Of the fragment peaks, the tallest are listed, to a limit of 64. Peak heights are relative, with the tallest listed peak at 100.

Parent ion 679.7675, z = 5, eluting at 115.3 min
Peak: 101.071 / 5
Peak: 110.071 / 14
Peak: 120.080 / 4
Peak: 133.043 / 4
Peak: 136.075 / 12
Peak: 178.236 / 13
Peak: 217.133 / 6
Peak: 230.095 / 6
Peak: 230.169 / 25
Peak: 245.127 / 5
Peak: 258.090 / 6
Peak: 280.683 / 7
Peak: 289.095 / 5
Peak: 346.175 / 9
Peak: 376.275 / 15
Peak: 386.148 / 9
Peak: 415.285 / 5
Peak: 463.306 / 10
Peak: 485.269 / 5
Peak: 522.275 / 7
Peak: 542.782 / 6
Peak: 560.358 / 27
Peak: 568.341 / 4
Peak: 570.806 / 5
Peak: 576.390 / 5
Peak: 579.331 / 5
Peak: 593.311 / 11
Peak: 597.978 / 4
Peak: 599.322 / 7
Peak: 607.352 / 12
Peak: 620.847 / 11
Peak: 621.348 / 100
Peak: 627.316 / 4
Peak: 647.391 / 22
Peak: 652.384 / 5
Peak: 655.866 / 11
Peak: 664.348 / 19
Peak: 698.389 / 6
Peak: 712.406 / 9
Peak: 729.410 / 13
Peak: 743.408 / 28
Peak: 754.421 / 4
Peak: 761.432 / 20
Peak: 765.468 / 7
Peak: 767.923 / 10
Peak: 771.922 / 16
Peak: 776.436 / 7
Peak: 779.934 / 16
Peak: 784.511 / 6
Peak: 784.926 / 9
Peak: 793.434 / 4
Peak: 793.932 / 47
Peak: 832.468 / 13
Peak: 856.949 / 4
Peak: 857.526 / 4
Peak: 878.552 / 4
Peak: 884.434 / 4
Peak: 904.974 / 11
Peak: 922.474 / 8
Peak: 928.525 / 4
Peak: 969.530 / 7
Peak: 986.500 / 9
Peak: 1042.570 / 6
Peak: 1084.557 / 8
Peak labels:
- 101.07: Imm-Q
- 110.07: Imm-H
- 120.08: Imm-F
- 133.04: Imm-C(cam)
- 136.08: Imm-Y
- 217.13: int(PF-28)
- 230.10: int(PC(cam)-28)
- 230.17: cleaved tag
- 245.13: int(PF)
- 258.09: int(PC(cam))
- 280.68: y3^2
- 289.10: int(C(cam)Q)
- 346.18: int(PFT)
- 376.28: y1
- 386.15: int(PC(cam)Q)
- 415.29: int(GK(tmt))
- 463.31: y2
- 485.27: y7^2
- 522.28: b2
- 542.78: y8^2
- 560.36: y3
- 593.31: b3
- 599.32: y9^2
- 621.35: b7^2
- 647.39: y4
- 655.87: y10^2
- 664.35: b4
- 712.41: y11^2
- 743.41: b9^2
- 761.43: y5
- 767.92: y12-17^2
- 776.44: y12^2
- 784.93: b10-18^2
- 793.93: b10^2
- 832.47: y6
- 884.43: b6
- 904.97: y14^2
- 922.47: b12^2
- 969.53: y7
- 986.50: b13^2
- 1084.56: y8
Peptide candidates:
  (tmt)-YEAAYGK(tmt)PFTPC(cam)QLLIDHANSPSK(tmt) [confident]
Modifications: a TMT 6/10/11-plex tag on the N-terminus, a TMT 6/10/11-plex tag on K7, carbamidomethylation on C12 and a TMT 6/10/11-plex tag on K24 | Molecular formula: C146[13C]12H243N34[15N]3O43S | Calculated monoisotopic mass: 3393.8000 Da | Cleavages seen: 19 of 23 | Protein: enoyl-CoA hydratase (HADHA, A0ABI7XMS2) | Residues: 764-787 | Measured neutral mass: 3393.801 Da | Residues whose order the peaks leave open: Y1-E2, Y5-G6, P8-F9, P11-C12

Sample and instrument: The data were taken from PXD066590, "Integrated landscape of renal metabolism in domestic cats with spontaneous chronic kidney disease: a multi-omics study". Organism: Felis catus. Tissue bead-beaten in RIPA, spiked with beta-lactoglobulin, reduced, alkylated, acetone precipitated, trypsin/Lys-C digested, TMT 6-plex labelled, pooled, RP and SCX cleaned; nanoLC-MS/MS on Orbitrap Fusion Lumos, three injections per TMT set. enzyme=trypsin. Instrument for these spectra: Orbitrap Fusion Lumos.